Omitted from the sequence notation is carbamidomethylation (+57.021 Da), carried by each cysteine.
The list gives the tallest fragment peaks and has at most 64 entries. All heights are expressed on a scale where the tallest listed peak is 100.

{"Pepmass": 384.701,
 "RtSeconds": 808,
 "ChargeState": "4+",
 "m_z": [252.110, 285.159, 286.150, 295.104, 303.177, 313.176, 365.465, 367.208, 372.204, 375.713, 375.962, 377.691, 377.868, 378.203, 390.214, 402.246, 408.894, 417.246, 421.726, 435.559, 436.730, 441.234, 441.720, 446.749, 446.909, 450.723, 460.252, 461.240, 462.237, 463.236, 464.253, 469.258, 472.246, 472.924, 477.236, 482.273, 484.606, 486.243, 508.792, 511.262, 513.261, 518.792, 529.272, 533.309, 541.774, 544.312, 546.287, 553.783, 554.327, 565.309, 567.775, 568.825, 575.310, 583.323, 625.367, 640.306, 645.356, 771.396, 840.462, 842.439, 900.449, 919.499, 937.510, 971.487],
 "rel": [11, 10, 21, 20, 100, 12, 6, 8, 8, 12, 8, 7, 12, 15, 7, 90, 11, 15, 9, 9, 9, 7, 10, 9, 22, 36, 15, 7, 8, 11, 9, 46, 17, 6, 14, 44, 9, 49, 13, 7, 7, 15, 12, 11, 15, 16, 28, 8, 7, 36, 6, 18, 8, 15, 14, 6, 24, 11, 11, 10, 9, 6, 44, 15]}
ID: KREDLEEAYVQR
Assignment confidence: high
Mods: none
Formula: C65H106N20O23
Calculated monoisotopic mass: 1534.7740 Da
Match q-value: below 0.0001
Protein match: histidine kinase (MXAN_4640, Q1D3G7)
Species: Myxococcus xanthus
Measured neutral mass: 1534.775 Da
Annotation: {"y2": 303.177, "y3": 402.246, "b8²⁺": 486.243, "y4": 565.309, "b7²⁺": 450.723, "y2-NH3": 286.150, "b8": 971.487, "b8-H2O²⁺": 477.236, "b4": 529.272, "b6": 771.396, "b7-H2O²⁺": 441.720, "b7": 900.449, "int(AYVQ)": 462.237, "b6-NH3²⁺": 377.691, "b4-H2O": 511.262, "b9²⁺": 567.775}
Looks chimeric with: GQVLAKPGSITPHTK [z=4] - y4 482.273, y5 583.323, y8 840.462, y9 937.510

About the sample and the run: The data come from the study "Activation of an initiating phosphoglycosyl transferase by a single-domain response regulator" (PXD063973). Organism(s): Myxococcus xanthus DK 1622. Conditions of this sample: strain: DK1622 background; material: cells. Cleavage enzyme: trypsin. MS instrument: Orbitrap Exploris 480 | fragmentation: HCD.